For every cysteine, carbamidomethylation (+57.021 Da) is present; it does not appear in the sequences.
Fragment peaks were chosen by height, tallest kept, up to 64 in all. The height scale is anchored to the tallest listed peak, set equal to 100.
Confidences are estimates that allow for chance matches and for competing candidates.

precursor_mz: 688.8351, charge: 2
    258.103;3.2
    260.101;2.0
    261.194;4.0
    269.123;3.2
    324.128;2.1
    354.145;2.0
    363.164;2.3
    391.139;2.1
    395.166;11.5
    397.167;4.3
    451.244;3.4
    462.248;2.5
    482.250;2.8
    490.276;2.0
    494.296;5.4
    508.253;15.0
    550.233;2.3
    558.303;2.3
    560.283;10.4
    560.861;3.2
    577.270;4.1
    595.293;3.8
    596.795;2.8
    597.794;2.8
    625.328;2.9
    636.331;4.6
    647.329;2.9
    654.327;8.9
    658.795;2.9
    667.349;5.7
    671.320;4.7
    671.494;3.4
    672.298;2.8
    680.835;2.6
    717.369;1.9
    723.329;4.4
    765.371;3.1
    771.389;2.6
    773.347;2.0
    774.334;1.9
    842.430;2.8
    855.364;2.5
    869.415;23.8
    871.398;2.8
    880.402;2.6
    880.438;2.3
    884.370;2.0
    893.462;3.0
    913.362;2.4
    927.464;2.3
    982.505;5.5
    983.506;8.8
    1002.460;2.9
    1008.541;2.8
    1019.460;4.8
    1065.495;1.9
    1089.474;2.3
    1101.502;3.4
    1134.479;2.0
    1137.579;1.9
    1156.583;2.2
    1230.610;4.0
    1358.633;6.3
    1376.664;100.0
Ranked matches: {"AADHISQCFSLK": 0.99}
Modified residues: only the fixed ones | Calculated monoisotopic mass: 1375.6554 Da | Explained intensity: 58% | Cleavages seen: 6 of 11 | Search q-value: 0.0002 | Organism: Mus musculus | Measured neutral mass: 1375.656 Da
Interpreted peaks: 258.103 b_3, 324.128 int ADH, 395.166 b_4, 494.296 y_4, 508.253 b_5, 550.233 b_10-H2O²⁺, 560.283 y_9²⁺, 577.270 b_6-H2O, 595.293 b_6, 654.327 y_5, 723.329 b_7, 765.371 y_6-NH3, 869.415 y_7, 982.505 y_8, 1376.664 precursor

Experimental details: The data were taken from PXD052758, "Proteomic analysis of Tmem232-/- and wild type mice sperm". Species sampled: Mus musculus. Sample details: material: sperm from caudal epididymis; time: 8 weeks old; multiplexed genotypes: Tmem232 knockout and wild type. The protease here was trypsin. Acquisition was done on timsTOF Pro. Peaks come from MaxQuant's processed lists, in which most multiply charged fragments are given as 1+.